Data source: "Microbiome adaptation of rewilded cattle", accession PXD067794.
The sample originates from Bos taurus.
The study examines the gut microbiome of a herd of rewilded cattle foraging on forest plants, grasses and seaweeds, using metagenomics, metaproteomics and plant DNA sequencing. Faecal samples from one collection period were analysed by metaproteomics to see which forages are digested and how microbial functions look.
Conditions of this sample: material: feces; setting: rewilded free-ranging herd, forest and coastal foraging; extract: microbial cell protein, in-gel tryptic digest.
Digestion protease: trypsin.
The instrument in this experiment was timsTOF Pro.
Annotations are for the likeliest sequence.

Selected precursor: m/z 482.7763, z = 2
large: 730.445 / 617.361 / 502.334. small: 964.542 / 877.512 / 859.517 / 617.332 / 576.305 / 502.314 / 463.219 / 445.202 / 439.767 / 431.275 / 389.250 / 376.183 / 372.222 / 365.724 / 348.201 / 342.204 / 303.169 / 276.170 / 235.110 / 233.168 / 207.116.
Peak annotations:
y3 +ITR 389.250
y4 +L 502.334
y5 +D 617.361
y6 +I 730.445
y6^2 365.724
y7 +F 877.512
b2 +SF 235.110
b4 +ID 463.219
b5 +L 576.305
y3-17 372.222
precursor 964.542
int IDL 342.204
int FID 376.183
ID: SFIDLITR
Match confidence: near certain, 99%
PTMs: none
Molecular formula: C44H73N11O13
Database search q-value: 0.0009
Precursor neutral mass: 963.538 Da
Order not shown by the fragments: I6-R8